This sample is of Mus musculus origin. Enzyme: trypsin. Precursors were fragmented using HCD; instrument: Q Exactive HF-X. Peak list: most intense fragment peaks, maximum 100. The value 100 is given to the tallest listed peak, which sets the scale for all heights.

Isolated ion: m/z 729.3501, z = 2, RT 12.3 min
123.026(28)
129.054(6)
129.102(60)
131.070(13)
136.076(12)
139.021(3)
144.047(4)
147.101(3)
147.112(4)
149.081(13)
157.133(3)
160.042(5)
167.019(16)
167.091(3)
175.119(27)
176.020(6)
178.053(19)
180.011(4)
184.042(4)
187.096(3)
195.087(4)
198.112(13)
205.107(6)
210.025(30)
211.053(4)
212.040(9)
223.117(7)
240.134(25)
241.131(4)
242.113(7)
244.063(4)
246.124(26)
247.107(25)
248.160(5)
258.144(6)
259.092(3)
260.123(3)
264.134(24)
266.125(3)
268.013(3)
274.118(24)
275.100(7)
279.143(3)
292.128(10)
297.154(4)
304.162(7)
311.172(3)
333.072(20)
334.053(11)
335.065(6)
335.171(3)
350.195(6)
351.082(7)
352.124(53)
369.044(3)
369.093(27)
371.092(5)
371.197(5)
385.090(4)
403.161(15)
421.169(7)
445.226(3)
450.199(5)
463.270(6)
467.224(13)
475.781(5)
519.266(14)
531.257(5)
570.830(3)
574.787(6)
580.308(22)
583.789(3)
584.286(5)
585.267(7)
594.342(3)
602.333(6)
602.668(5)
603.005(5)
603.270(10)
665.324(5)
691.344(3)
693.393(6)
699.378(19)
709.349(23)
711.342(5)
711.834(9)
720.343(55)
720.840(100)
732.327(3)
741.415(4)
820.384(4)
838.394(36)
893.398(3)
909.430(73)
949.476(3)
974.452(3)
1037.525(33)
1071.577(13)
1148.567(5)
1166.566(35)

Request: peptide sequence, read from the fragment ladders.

The precursor m/z of 729.3501 at charge 2+ translates to a neutral mass of 1456.686 Da.

y ions: C-terminus first, starting mass water plus a proton (19.018):
y1 175.119: +156.101 = R
y2 304.162: +129.043 = E
y3 467.224: +163.062 = Y
y4 580.308: +113.084 = L/I
y5 709.349: +129.041 = E
y6 838.394: +129.045 = E
y7 909.430: +71.036 = A
y8 1037.525: +128.095 = K
y9 1166.566: +129.041 = E
Difference between MH+ and the last y ion: 291.13 = possibly Q + Y (order not shown)

b ladder, starting at 1.007 for a proton, read from the N-terminus:
b2 292.128: +291.121 = possibly Q + Y (order not shown)
b3 421.169: +129.041 = E

Putting the steps together: [291.121 Da]EKAEELYER. This is not a full sequence. L is written for L/I.

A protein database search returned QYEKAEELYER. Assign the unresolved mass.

291.121 Da is QY, whose residues add up to 291.122.
The peptide's calculated mass is 1456.683 Da.

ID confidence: 0.99
Explained peaks:
720.840  prec-NH3²⁺
909.430  y(7)
720.343  prec-H2O²⁺
838.394  y(6)
1166.566  y(9)
1037.525  y(8)
175.119  y(1)
240.134  EK-H2O internal
264.134  a(2)
274.118  b(2)-H2O
709.349  y(5)
580.308  y(4)
403.161  b(3)-H2O
519.266  y(8)²⁺
467.224  y(3)
136.076  Imm-Y
292.128  b(2)
275.100  b(2)-NH3
421.169  b(3)
304.162  y(2)
574.787  y(9)-H2O²⁺
258.144  EK internal
665.324  y(10)²⁺
531.257  b(4)-H2O
450.199  y(3)-NH3
1148.567  y(9)-H2O
820.384  y(6)-H2O
583.789  y(9)²⁺
691.344  y(5)-H2O
974.452  b(8)-NH3
259.092  EE internal